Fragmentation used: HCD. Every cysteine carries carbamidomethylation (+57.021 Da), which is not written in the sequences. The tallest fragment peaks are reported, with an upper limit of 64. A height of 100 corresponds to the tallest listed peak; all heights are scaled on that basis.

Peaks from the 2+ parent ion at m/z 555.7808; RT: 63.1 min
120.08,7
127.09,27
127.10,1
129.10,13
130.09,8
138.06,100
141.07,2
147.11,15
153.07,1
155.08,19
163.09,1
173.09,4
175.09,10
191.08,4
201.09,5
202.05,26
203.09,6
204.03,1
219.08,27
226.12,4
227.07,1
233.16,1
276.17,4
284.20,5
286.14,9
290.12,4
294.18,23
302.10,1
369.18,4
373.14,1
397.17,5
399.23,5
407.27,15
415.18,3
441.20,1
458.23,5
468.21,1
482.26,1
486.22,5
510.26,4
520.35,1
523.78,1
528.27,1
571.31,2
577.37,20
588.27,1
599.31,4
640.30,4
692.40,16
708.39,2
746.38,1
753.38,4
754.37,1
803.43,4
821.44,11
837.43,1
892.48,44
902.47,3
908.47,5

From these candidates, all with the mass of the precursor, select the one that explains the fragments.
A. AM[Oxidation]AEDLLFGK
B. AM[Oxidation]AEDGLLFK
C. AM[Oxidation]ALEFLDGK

B; AM[Oxidation]AEDGLLFK. Matched ions (b and y): 7 for A, 10 for B and 5 for C.

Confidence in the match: 0.99
Fragment matches: y1+ = 147.11 | y2+ = 294.18 | y3+ = 407.27 | y4+ = 520.35 | y5+ = 577.37 | y6+ = 692.40 | y7+ = 821.44 | y8+ = 892.48 | b2+ = 219.08 | b3+ = 290.12 | y1-H2O+ = 129.10 | y1-NH3+ = 130.09 | y2-H2O+ = 276.17 | y7-H2O+ = 803.43 | b2-CH4SO+ = 155.08 | b3-CH4SO+ = 226.12 | b7-CH4SO+ = 640.30 | b8-CH4SO+ = 753.38 | a2+ = 191.08 | p-CH4SO++ = 523.78 | internal-GLL = 284.20 | internal-DGL = 286.14 | internal-EDG = 302.10 | internal-AEDG = 373.14 | internal-DGLL = 399.23 | internal-EDGL = 415.18 | Imm-F = 120.08